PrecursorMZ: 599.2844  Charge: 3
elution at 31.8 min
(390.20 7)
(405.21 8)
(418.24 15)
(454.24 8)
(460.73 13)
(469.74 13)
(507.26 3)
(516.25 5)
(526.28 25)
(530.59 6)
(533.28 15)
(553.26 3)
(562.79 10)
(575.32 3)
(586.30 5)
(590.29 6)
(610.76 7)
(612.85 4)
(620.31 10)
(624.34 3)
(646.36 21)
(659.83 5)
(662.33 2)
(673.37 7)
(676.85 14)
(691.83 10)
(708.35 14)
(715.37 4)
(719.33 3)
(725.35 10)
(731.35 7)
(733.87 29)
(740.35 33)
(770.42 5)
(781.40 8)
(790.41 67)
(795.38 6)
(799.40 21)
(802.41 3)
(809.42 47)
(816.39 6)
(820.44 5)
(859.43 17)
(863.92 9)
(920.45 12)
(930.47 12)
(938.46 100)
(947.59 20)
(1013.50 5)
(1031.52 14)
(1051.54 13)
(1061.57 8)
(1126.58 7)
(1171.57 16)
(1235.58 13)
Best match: TSQPFGM(ox)TAGEHFELK
Estimated probability: 99%
Mods: oxidation on M7
Explained intensity: 22%
Backbone bonds with an ion: 8 of 15
Measured neutral mass: 1794.831 Da
Order not fixed by the main ion series: T1-Q3, G6-M7, H12-K16
Fragment annotation: y13^2 740.35, y7 859.43, y11-CH4SO 1171.57, y9 1031.52, y13-CH4SO^2 708.35, y11 1235.58, y8 930.47, y12^2 691.83, y13-H2O^2 731.35, y5 673.37, y14-H2O^2 795.38, y9-H2O 1013.50, y12-CH4SO^2 659.83, y9-H2O^2 507.26, y6 802.41

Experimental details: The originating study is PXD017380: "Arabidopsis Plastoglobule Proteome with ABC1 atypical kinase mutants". The sample analysed here came from Arabidopsis thaliana. Sample conditions: strain: Col-0; time: 2.5 weeks growth; medium: soil, 16 hour photoperiod. The digest was prepared with trypsin. Data were collected on Q Exactive.